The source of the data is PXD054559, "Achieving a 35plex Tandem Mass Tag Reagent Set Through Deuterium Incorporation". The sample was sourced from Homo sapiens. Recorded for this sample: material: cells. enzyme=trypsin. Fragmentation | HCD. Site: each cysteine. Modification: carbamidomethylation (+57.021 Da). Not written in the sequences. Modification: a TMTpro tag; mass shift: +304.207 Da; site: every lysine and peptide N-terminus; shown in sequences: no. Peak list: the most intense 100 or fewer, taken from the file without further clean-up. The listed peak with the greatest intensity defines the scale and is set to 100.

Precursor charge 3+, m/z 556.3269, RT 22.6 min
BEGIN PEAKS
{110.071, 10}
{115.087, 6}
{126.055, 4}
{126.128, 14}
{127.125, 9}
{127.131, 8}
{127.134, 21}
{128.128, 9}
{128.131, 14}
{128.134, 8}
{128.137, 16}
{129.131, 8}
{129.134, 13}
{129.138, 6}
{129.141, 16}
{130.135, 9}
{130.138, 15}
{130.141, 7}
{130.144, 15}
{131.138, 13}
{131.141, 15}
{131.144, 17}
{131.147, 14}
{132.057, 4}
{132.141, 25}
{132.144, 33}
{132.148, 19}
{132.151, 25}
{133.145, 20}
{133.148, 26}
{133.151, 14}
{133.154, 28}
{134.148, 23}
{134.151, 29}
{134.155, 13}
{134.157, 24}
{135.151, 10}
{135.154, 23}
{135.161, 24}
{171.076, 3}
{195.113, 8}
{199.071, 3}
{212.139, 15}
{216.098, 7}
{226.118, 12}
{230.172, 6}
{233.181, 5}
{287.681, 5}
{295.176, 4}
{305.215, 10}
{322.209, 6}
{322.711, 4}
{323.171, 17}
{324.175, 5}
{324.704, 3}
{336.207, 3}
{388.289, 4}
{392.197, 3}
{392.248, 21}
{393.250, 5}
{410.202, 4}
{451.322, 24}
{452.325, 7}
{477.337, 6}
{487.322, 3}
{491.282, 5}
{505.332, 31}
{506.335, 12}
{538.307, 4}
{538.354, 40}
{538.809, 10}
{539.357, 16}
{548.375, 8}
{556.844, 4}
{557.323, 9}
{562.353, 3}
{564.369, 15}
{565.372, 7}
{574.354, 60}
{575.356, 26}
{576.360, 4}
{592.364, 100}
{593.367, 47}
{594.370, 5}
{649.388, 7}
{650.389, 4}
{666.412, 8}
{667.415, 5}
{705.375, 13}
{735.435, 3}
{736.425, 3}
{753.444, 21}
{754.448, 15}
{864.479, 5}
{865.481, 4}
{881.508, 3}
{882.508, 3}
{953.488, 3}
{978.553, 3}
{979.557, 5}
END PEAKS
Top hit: SLSPPQSQSK
Confidence in the match: 0.99
Molecular formula: C60[13C]14H125N15[15N]4O23; Share of listed intensity explained: 89%; Species: Homo sapiens; Neutral mass: 1665.959 Da; Order taken from the database: none
Annotated peaks: reporter 126.128; reporter 127.125; reporter 127.131; reporter 127.134; reporter 128.128; reporter 128.131; reporter 128.134; reporter 128.137; reporter 129.131; reporter 129.134; reporter 129.138; reporter 129.141; reporter 130.135; reporter 130.138; reporter 130.141; reporter 130.144; reporter 131.138; reporter 131.141; reporter 131.144; reporter 131.147; reporter 132.141; reporter 132.144; reporter 132.148; reporter 132.151; reporter 133.145; reporter 133.148; reporter 133.151; reporter 133.154; reporter 134.148; reporter 134.151; reporter 134.155; reporter 134.157; reporter 135.151; reporter 135.154; reporter 135.161; internal PP 195.113; internal QS 216.098; internal PQ 226.118; tag ion 305.215; internal PPQ 323.171; internal PPQ isotope 324.175; y3-H2O(2+) 324.704; b1 392.248; b1 isotope 393.250; internal SPPQ 410.202; y1 451.322; y1 isotope 452.325; a2 477.337; b2-H2O 487.322; b2 505.332; b2 isotope 506.335; y7(2+) 538.307; y2 538.354; y2 isotope 539.357; a3 564.369; a3 isotope 565.372; b3-H2O 574.354; b3-H2O isotope 575.356; b3-H2O 2nd isotope 576.360; b3 592.364; b3 isotope 593.367; b3 2nd isotope 594.370; y3-NH3 649.388; y3-NH3 isotope 650.389; y3 666.412; y3 isotope 667.415; y4-H2O 735.435; y4-NH3 736.425; y4 753.444; y4 isotope 754.448; y5-NH3 864.479; y5-NH3 isotope 865.481; y5 881.508; y5 isotope 882.508; y6 978.553